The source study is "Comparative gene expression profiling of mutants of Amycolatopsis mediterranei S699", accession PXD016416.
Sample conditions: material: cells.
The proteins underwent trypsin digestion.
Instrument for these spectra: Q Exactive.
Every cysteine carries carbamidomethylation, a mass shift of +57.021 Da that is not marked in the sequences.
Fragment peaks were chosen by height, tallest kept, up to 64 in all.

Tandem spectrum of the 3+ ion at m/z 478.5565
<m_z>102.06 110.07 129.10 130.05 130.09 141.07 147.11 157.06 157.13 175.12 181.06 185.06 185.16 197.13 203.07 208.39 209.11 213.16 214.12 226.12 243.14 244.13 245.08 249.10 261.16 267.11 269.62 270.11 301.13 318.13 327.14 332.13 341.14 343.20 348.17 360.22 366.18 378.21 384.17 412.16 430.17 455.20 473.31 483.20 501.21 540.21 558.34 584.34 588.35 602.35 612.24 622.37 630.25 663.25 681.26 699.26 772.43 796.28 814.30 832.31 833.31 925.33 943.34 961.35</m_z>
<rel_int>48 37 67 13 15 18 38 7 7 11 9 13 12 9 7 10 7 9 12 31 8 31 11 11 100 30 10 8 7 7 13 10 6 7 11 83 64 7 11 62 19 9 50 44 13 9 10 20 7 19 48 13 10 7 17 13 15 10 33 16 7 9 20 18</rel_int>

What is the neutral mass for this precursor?
1432.648 Da, found by subtracting 1.00728 from the m/z and multiplying the difference by 3.

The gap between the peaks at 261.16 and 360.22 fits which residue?
Gap: 99.06 | Match: valine (V) | Residue mass: 99.07

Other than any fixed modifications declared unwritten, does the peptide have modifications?
No.

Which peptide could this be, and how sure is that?
EYHAESDELVNK
Conf.: almost certain, 98%
Also possible: none in contention

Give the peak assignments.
{"y2+": 261.16, "y3+": 360.22, "y1-H2O+": 129.10, "b3-H2O+": 412.16, "y4+": 473.31, "b5-H2O+": 612.24, "a1+": 102.06, "b4-H2O+": 483.20, "y1+": 147.11, "H immonium": 110.07, "b7-H2O+": 814.30, "y2-NH3+": 244.13, "y5-H2O+": 584.34, "b8-H2O+": 943.34, "b3+": 430.17, "y5+": 602.35, "b8+": 961.35, "b7+": 832.31, "y1-NH3+": 130.09, "b4+": 501.21, "SD-H2O internal": 185.06, "VN internal": 214.12, "LV-CO internal": 185.16, "DE internal": 245.08, "b5+": 630.25, "LV internal": 213.16, "SD internal": 203.07, "y3-NH3+": 343.20, "HA internal": 209.11}

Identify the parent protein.
Triosephosphate isomerase (tpiA, A0A9R0U818), residues 105 to 116.

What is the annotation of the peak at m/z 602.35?
Ion y5+ is the peak at m/z 602.35: the last 5 residues (ELVNK), charge 1+.